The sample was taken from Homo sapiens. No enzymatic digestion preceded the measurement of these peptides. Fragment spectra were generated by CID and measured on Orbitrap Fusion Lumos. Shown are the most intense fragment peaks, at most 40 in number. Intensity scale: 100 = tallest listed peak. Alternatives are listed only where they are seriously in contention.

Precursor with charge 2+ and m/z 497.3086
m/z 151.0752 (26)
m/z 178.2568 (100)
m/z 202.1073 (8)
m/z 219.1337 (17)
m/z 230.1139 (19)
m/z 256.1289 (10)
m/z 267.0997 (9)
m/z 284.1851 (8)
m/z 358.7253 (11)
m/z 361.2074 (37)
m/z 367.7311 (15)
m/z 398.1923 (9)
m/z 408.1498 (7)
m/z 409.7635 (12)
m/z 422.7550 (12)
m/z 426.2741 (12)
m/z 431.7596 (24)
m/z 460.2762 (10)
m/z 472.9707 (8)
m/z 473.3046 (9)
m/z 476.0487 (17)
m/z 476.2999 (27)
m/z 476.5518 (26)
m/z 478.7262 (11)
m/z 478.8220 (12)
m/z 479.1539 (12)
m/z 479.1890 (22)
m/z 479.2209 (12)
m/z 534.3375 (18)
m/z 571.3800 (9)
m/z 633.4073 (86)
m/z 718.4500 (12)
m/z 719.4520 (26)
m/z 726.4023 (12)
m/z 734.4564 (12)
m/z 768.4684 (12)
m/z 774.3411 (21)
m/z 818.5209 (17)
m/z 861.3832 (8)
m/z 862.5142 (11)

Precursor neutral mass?
With 1.00728 as the proton mass, (m/z − 1.00728) × 2 = 992.603 Da.

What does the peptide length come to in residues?
Its length is 9 residues.

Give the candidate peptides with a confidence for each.
HAVLLVTQL [secure]

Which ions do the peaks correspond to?
* 361.21 = y3
* 460.28 = y4
* 534.34 = b5
* 633.41 = b6
* 734.46 = b7
* 367.73 = b7++
* 862.51 = b8
* 431.76 = b8++
* 358.73 = b7-H2O++
* 422.76 = b8-H2O++

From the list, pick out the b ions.
b5, b6, b7 and b8.